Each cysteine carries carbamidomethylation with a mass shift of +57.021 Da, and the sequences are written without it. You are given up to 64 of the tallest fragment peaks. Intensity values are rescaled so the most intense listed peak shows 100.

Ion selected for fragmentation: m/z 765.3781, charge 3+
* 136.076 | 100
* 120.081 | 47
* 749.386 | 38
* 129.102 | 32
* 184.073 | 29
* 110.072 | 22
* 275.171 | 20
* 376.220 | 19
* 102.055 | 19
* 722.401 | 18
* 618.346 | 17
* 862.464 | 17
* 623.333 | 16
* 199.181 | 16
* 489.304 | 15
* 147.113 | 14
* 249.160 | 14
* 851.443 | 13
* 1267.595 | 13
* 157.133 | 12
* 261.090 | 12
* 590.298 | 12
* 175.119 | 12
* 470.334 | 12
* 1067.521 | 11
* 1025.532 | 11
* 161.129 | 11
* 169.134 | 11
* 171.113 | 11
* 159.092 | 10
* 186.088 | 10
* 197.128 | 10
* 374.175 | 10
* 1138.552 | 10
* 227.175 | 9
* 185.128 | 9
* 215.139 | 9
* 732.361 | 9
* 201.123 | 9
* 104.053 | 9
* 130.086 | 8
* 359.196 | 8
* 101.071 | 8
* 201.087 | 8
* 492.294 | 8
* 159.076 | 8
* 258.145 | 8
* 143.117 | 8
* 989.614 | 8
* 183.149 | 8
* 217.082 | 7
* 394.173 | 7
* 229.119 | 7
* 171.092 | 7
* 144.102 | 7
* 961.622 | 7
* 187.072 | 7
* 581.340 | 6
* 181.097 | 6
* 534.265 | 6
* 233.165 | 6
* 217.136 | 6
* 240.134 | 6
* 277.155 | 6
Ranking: {"ILQHMVETDAEYIM[+15.9949]ELTNK": 0.90}
Molecular formula: C99H160N24O34S2 | Calculated mass: 2293.0970 Da | Precursor mass error: +6.7 ppm | Cleavages seen: 9 of 18 | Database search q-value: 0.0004 | Source protein: UTP--glucose-1-phosphate uridylyltransferase (NCU02797, Q7SEL5) | Residues: 275-293 | Taxon: Neurospora crassa | Order not fixed by the main ion series: Q3-H4, T8-D9, Y12-N18
What each peak is: y1 (147.113), b2 (227.175), b4 (492.294), b5 (623.333), b6 (722.401), b7 (851.443), b9 (1067.521), b9^2+ (534.265), b10 (1138.552), b11 (1267.595), y1-H2O (129.102), y1-NH3 (130.086), a2 (199.181), imm Q (101.071), imm E (102.055), imm M (104.053), imm H (110.072), imm Y (136.076)

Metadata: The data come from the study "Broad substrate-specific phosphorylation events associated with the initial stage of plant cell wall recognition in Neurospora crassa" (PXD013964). Organism of origin: Neurospora crassa. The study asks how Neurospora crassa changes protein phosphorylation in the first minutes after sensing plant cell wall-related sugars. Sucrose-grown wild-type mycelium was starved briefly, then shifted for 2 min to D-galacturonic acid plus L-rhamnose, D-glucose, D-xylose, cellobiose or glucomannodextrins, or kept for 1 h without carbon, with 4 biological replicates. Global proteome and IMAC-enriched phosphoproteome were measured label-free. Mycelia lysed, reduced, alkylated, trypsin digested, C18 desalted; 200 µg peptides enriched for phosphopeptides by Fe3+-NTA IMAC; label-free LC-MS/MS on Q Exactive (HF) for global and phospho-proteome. Peptides were generated by digestion with trypsin.